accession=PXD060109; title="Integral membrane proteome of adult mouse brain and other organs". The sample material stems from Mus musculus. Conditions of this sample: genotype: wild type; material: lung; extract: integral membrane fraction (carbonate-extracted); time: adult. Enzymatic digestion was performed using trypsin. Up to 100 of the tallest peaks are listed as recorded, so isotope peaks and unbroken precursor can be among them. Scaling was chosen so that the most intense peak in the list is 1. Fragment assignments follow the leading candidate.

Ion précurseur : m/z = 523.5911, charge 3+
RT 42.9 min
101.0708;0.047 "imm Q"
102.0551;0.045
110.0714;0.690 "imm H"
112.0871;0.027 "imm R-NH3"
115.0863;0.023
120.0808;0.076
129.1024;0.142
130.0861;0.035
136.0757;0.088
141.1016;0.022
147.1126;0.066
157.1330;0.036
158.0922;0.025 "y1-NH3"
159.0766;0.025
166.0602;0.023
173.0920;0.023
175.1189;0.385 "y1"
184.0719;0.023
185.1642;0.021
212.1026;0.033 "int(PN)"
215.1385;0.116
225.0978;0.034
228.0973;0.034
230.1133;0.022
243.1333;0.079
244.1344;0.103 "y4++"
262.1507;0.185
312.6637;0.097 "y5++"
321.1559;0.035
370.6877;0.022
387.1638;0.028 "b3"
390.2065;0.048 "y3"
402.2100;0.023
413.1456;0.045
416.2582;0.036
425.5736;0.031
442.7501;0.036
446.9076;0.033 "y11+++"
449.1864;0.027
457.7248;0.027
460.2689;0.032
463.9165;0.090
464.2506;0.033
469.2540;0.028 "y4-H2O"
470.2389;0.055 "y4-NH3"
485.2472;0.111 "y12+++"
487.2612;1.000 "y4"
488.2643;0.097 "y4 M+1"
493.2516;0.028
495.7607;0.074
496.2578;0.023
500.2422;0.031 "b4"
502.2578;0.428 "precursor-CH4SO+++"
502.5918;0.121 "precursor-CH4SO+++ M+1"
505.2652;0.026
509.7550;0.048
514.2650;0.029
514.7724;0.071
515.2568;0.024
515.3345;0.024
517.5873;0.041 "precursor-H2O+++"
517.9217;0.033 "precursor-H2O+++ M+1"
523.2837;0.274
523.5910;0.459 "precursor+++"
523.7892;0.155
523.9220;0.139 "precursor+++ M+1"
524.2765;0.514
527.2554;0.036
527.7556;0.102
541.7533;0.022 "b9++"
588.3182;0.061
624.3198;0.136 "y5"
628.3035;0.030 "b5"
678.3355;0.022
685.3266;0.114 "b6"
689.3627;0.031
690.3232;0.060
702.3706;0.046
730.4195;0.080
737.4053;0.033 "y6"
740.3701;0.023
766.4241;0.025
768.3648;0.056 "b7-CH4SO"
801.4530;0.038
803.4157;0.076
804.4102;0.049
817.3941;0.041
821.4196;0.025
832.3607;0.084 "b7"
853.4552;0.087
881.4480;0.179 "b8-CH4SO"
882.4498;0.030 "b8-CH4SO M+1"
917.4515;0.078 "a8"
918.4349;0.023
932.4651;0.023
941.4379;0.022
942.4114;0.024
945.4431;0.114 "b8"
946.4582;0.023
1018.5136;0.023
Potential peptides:
1) DDRIQGM(ox)LHPNTR | confident
Mods: oxidation on M7
Calculated mass: 1567.7525 Da
Precursor error: -0.7 ppm
Explained intensity: 57%
Bonds covered: 11 of 12
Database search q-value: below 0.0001
Protein's organism: Mus musculus
Precursor neutral mass: 1567.751 Da
Residues whose order the peaks leave open: N11-T12